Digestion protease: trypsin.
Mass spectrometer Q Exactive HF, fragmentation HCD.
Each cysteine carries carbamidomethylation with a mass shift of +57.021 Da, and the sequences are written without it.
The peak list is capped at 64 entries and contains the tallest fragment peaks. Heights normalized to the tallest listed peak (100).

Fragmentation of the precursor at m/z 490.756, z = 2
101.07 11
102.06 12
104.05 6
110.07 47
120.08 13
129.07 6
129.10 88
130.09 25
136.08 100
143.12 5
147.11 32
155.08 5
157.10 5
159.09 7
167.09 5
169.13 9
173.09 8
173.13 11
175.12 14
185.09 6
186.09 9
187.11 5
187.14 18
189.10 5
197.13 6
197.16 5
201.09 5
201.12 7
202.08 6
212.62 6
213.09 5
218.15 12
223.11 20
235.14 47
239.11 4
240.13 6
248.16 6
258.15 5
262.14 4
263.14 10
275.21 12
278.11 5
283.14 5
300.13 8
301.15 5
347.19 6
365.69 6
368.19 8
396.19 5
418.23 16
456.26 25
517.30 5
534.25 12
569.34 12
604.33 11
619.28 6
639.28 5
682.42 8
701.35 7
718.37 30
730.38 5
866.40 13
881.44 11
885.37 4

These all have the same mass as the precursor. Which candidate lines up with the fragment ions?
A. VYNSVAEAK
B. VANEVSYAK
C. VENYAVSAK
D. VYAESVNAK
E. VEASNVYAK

Option A: VYNSVAEAK.

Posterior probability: 0.99
Matched peaks:
147.11: y1
218.15: y2
347.19: y3
418.23: y4
517.30: y5
604.33: y6
718.37: y7
881.44: y8
263.14: b2
129.10: y1-H2O
130.09: y1-NH3
201.12: y2-NH3
701.35: y7-NH3
235.14: a2
240.13: int(SVA-H2O)
258.15: int(SVA)
283.14: int(NSV-H2O)
301.15: int(NSV)
102.06: imm(E)
136.08: imm(Y)